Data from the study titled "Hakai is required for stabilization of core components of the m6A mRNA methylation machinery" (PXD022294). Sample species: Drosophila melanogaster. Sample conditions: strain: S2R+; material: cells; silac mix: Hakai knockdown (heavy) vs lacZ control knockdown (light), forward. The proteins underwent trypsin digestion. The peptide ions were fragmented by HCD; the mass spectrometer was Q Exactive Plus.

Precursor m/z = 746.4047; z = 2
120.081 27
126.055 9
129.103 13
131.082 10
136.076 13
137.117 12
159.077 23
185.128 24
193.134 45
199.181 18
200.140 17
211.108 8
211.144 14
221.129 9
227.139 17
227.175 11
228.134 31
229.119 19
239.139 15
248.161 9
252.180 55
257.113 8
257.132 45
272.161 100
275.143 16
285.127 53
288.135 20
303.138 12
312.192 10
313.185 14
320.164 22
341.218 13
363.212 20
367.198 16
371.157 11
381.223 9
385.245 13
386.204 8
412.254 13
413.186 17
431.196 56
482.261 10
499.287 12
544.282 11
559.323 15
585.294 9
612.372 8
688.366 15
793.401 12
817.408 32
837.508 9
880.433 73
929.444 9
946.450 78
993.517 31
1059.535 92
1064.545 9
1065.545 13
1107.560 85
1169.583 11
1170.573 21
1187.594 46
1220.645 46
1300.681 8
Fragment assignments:
252.18 → y2 +PK[Label:13C(6)15N(2)]
381.22 → y3 +E
793.40 → y6 +C[Nethylmaleimide]AL
880.43 → y7 +S
993.52 → y8 +I
1107.56 → y9 +N
1220.65 → y10 +I
159.08 → b2 +SA
272.16 → b3 +I
385.25 → b4 +I
499.29 → b5 +N
612.37 → b6 +I
137.12 → y1-H2O
363.21 → y3-H2O
482.26 → b5-NH3
131.08 → a2
341.22 → IIN internal
412.25 → AIIN internal
413.19 → C[Nethylmaleimide]AL internal
Possible sequences:
* SAIINISC[Nethylmaleimide]ALEPK[Label:13C(6)15N(2)] (0.99)
Modifications: N-ethylmaleimide on C8 and a heavy SILAC label on K13; Theoretical neutral mass: 1490.7894 Da; Mass error: +3.6 ppm; Explained intensity: 37%; Bonds covered: 8 of 12; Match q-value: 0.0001; Protein match: Glucosidase 2 subunit beta (GCS2beta, Q9VJD1); Protein positions: 498-510; Protein's organism: Drosophila melanogaster